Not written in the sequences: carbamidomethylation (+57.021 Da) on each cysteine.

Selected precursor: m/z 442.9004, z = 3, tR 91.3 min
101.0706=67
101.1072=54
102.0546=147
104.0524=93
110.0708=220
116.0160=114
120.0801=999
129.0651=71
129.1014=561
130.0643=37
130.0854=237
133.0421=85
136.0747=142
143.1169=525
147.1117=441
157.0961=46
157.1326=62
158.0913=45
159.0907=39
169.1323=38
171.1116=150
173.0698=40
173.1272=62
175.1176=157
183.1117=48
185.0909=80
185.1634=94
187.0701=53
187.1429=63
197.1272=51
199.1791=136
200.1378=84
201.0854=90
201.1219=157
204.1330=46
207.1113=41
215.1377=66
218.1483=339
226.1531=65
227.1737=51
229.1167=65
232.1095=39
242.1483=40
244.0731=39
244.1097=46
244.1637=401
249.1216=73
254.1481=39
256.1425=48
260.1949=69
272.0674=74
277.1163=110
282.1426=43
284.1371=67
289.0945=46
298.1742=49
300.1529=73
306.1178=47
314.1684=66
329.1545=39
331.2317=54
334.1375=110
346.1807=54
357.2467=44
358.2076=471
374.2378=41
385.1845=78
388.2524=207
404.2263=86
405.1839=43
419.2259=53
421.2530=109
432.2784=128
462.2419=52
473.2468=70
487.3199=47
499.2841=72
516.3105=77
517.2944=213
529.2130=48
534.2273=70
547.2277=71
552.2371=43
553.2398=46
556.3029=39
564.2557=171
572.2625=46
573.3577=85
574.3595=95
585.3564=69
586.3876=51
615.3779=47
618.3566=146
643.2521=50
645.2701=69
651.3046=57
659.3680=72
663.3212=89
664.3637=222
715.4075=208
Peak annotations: y1 at 147.1117, y2 at 218.1483, y3 at 331.2317, y4 at 388.2524, y5 at 517.2944, y6 at 664.3637, b3 at 404.2263, b4 at 564.2557, b5 at 663.3212, y1-H2O at 129.1014, y1-NH3 at 130.0854, y2-H2O at 200.1378, y2-NH3 at 201.1219, y5-H2O at 499.2841, b4-NH3 at 547.2277, a1 at 101.1072, int. GIA at 242.1483, int. EGI-H2O at 282.1426, int. EGI at 300.1529, int. FEG at 334.1375, immonium Q at 101.0706, immonium E at 102.0546, immonium F at 120.0801, immonium C(cam) at 133.0421
Proposed sequence: KFQCVFEGIAK (confidence 0.99)
Modified residues: only the fixed ones | Theoretical neutral mass: 1325.6802 Da | Cleavages seen: 8 of 10 | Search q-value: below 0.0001 | Neutral mass: 1325.679 Da | Residues whose order the peaks leave open: K1-Q3

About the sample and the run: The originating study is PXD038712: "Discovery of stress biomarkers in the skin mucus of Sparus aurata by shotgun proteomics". The sample was prepared from Sparus aurata. Enzyme: trypsin. The experiment used Q Exactive as its mass spectrometer.